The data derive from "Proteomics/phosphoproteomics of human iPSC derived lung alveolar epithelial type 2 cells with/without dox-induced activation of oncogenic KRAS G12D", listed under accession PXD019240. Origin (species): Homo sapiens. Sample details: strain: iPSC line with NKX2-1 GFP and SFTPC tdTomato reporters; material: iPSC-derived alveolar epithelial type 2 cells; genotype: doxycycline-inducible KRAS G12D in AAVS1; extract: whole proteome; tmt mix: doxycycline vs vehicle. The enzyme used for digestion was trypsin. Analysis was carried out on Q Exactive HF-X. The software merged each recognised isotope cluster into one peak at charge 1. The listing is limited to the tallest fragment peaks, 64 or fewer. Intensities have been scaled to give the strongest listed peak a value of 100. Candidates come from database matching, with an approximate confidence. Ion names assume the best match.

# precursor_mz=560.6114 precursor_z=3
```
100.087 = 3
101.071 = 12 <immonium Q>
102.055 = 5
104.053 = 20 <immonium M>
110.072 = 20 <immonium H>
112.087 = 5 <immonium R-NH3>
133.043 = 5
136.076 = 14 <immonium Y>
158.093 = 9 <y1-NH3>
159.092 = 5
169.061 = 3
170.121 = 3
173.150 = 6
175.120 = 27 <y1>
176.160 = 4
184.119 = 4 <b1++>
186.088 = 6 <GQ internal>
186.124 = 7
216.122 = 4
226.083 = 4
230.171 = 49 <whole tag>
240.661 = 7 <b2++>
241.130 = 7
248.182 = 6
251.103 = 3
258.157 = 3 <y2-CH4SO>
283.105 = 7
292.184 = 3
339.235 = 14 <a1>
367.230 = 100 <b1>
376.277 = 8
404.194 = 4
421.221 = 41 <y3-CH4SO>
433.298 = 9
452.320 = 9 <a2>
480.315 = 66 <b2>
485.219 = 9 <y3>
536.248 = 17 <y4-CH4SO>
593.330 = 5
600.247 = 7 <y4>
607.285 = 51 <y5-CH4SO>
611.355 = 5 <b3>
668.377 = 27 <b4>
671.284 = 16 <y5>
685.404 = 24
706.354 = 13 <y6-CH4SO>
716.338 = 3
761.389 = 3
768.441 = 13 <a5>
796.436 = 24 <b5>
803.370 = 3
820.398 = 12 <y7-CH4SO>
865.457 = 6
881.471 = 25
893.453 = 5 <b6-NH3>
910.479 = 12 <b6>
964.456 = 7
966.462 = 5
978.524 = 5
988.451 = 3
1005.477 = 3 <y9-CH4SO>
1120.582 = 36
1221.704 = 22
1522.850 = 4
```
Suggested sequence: [TMT6plex]-HIMGQNVADYM[Oxidation]R (almost certain, 99%)
Formula: C68[13C]4H115N20[15N]O21S2
Explained intensity: 71%
Protein match: Large ribosomal subunit protein uL18 (RPL5, P46777)
Location: 198-209
Residues the ladder does not order: Y10-M11